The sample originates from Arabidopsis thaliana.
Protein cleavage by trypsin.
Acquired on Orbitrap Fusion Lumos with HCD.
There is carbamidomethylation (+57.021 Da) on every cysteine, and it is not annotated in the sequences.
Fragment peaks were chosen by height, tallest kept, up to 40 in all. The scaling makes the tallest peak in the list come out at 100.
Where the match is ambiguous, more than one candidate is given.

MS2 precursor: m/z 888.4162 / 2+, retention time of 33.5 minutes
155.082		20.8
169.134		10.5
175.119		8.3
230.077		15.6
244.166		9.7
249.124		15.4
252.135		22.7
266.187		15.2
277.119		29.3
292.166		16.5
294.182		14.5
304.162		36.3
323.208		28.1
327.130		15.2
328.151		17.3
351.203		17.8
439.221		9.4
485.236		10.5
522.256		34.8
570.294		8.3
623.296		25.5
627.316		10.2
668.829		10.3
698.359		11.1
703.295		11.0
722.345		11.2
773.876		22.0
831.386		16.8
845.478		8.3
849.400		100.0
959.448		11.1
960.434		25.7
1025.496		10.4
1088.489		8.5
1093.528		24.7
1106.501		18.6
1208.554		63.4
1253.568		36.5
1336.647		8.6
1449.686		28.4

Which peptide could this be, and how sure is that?
- FEYKN(+0.98)GSQVVFGDER, almost certain

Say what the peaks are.
  175.12 y_1
  304.16 y_2
  722.35 y_6
  1093.53 y_10
  1208.55 y_11
  1336.65 y_12
  668.83 y_12^2
  277.12 b_2
  249.12 a_2

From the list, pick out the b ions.
b2.

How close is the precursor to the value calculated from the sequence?
The deviation from the calculated m/z of 888.4154 is +0.9 ppm.